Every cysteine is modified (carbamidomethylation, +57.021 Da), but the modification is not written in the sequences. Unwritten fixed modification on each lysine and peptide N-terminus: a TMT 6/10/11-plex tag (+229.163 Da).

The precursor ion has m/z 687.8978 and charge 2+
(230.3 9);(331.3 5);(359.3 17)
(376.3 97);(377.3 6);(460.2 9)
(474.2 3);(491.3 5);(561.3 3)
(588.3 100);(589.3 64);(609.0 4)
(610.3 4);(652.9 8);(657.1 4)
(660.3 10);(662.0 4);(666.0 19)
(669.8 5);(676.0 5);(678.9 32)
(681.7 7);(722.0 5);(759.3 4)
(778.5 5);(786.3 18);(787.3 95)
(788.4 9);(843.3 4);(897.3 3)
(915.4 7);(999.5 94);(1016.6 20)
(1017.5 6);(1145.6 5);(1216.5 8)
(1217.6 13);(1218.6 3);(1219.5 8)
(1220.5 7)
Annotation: 376.3 [y1], 491.3 [y2], 588.3 [y3], 786.3 [y5], 915.4 [y6], 1016.6 [y7], 460.2 [b2], 787.3 [b5], 999.5 [b7], 474.2 [y2-NH3], 331.3 [a1], 561.3 [a3], 660.3 [a4], 759.3 [a5], 359.3 [b1 or y1-NH3], 678.9 [precursor-H2O^2], 377.3 [y1+i], 788.4 [b5+i], 1017.5 [y7+i]
Potential peptides:
1. ETEVVPDK (confidence 0.99)
PTMs: only the fixed ones | Chemical formula: C55[13C]8H105N11[15N]2O20 | Monoisotopic mass: 1373.7808 Da | Error: +0.2 ppm | Bond coverage: 6 of 7 | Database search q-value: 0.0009 | Protein match: Trophoblast glycoprotein (Tpbg, Q9Z0L0) | Protein positions: 317-324 | Species: Mus musculus

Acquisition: Taxon: Mus musculus. Digestion enzyme: trypsin. The peptide ions were fragmented by CID. Fragment tolerance: 0.5 m/z.